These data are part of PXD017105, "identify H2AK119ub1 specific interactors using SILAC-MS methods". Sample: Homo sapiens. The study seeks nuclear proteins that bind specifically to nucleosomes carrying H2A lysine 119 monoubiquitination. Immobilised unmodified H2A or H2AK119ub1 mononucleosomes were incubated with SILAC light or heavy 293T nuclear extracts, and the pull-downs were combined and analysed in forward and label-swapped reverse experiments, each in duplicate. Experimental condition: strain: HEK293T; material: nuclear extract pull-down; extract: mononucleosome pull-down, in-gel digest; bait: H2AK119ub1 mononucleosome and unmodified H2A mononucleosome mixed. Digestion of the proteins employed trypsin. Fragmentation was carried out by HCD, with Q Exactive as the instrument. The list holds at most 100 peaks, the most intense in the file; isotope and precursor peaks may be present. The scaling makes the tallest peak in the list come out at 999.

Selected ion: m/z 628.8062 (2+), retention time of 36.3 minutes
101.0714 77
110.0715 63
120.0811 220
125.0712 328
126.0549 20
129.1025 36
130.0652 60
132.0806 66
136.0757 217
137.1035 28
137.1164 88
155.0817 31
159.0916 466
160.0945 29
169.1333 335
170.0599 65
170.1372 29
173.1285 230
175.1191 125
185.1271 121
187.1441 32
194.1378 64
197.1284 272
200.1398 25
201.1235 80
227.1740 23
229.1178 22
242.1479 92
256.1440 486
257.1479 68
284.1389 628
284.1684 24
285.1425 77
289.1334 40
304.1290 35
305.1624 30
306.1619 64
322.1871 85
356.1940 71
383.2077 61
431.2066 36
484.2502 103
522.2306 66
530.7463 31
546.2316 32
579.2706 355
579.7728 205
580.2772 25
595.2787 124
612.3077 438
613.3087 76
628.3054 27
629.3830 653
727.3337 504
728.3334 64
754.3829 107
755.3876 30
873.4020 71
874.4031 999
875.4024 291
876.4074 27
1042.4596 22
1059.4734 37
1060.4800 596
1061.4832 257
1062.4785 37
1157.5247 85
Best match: VPWFDQQNGR[Label:13C(6)15N(4)] (prob. 0.99)
Mods: a heavy SILAC label on R10 | Molecular formula: C50[13C]6H79N13[15N]4O16 | Calculated mass: 1255.5973 Da | Mass error: +0.4 ppm | Intensity explained: 72% | Backbone bonds with an ion: 9 of 9 | Protein match: Histone H1.10 (H1-10, Q92522)
Fragment ions:
  874.4031 y7
  284.1389 int(PW)
  1060.4800 y8
  727.3337 y6
  256.1440 int(PW-CO)
  159.0916 W immonium
  612.3077 y5
  579.2706 y9^2
  169.1333 a2
  875.4024 y7 isotope
  197.1284 b2
  1061.4832 y8 isotope
  120.0811 F immonium
  579.7728 y9^2 isotope
  595.2787 y5-NH3
  185.1271 y1
  484.2502 y4
  242.1479 y2
  1157.5247 y9
  101.0714 Q immonium
  285.1425 int(PW) isotope
  613.3087 y5 isotope
  356.1940 y3
  257.1479 int(PW-CO) isotope
  522.2306 y8-NH3^2
  728.3334 y6 isotope
  383.2077 b3
  1062.4785 y8 2nd isotope
  431.2066 int(PWF)
  546.2316 int(PWFD)
  530.7463 y8^2
  160.0945 W immonium isotope
  170.1372 a2 isotope
  876.4074 y7 2nd isotope
  580.2772 y9^2 2nd isotope